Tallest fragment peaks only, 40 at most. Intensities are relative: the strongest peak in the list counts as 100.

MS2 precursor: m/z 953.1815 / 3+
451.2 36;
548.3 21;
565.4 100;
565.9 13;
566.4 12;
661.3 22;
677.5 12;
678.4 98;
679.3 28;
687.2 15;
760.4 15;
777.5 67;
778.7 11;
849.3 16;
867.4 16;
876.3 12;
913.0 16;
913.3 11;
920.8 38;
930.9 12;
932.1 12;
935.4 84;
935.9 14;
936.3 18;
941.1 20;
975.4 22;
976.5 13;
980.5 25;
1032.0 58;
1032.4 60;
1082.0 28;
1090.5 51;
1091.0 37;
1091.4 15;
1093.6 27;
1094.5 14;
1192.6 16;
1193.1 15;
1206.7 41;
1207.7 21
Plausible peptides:
1) EPQTPTNVIILSEAEEESLVLNK(+304.21) (high, 90%)
PTMs: a TMTpro tag on K23; Chemical formula: C119[13C]7H210N28[15N]2O44; Precursor mass error: -2.3 ppm; Share of listed intensity explained: 57%; Bond coverage: 10 of 22; Precursor neutral mass: 2856.523 Da; Residues whose order the peaks leave open: E1-V8, S12-E16, S18-L19
Fragment assignments:
451.2: y1
548.3: y2-NH3
565.4: y2
678.4: y3
679.3: y3 isotope
777.5: y4
849.3: b8-H2O
867.4: b8
876.3: b16(2+)
941.1: b17(2+)
980.5: b9
1032.0: b19-H2O(2+)
1090.5: b20(2+)
1093.6: b10
1094.5: b10 isotope
1192.6: y19-H2O(2+)
1206.7: b11
1207.7: b11 isotope

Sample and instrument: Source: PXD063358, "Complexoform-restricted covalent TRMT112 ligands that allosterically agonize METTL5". Organism: Homo sapiens. Sample conditions: strain: Ramos; material: cells; extract: streptavidin enrichment of probe-labelled proteins (protein-directed ABPP); method: TMT multiplex, MS3, Orbitrap; multiplexed conditions: DMSO or competitors FWG-1A, FWG-1B, FWG-2A, FWG-2B (50 µM, 3 h) followed by alkyne probes FWG-3A, FWG-3B, FWG-4A, FWG-4B (10 µM, 1 h); fraction: 04. The proteins had been digested by trypsin. MS/MS fragmentation: CID. Fragments were measured at unit resolution, so match them within 0.5 m/z.